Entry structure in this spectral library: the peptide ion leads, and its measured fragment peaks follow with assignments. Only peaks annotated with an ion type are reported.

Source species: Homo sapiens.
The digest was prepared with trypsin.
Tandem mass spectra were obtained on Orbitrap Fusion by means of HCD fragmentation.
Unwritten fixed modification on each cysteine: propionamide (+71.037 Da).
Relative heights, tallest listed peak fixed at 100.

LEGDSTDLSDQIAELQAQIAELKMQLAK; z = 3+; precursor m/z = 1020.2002
(215.140; 100.0) a2
(218.151; 29.5) y2
(229.121; 14.3) internal DL
(242.150; 43.0) internal QI
(243.134; 80.5) b2
(244.093; 22.2) internal DQ
(300.157; 17.1) b3
(304.115; 21.4) internal DST
(331.125; 24.7) internal SDQ
(415.181; 32.7) b4
(590.335; 46.0) y5
(718.299; 28.2) b7
(718.424; 39.9) y6
(960.554; 47.0) y8
(1031.595; 85.5) y9
(1144.677; 44.2) y10
(1161.483; 29.3) b11
(1272.742; 34.6) y11
(1343.775; 27.4) y12
(1344.789; 30.9) y12 M+1
(1471.833; 28.2) y13
(1784.978; 36.5) y16
Posterior probability: 0.99